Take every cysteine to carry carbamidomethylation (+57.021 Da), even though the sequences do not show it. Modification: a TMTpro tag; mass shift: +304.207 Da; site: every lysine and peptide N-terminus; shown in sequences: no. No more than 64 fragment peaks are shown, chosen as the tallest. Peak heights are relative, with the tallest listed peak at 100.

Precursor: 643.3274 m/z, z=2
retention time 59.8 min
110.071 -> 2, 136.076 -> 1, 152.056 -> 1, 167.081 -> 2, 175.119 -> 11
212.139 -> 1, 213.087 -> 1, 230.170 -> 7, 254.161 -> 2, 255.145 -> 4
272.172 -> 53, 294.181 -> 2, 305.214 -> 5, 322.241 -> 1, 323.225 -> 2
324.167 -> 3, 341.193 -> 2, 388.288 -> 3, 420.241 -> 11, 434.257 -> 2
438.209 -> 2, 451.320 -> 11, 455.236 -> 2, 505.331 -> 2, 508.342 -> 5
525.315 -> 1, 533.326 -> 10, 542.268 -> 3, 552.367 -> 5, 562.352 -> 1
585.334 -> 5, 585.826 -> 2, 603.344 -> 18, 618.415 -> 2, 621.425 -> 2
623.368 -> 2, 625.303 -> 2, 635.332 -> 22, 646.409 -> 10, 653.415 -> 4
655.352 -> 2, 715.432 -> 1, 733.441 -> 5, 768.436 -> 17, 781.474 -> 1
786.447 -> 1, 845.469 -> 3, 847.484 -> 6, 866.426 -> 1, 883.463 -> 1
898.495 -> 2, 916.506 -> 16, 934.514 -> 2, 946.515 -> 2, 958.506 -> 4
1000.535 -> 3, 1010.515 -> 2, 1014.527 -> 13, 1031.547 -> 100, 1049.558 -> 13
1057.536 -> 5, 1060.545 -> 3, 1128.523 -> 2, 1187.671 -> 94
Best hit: DLISNS(ph)PR [99%]
Share of listed intensity explained: 31% | Bonds covered: 7 of 7 | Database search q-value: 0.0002 | Stretches of unproven order: none
Fragment matches:
175.119 → y1
254.161 → y2-H2O
255.145 → y2-NH3
272.172 → y2
305.214 → whole tag
341.193 → y3-H3PO4
420.241 → b1
455.236 → y4-H3PO4
505.331 → a2
533.326 → b2
542.268 → y5-H3PO4
618.415 → a3
646.409 → b3
655.352 → y6-H3PO4
715.432 → b4-H2O
733.441 → b4
768.436 → y7-H3PO4
847.484 → b5
916.506 → b6-H3PO4

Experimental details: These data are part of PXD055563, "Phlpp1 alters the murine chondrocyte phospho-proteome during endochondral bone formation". Taxon: Mus musculus. Sample details: material: chondrocytes; extract: phosphopeptide enriched (Fe-NTA); fraction: 03. The proteins were cleaved with trypsin. The instrument in this experiment was Orbitrap Fusion Lumos.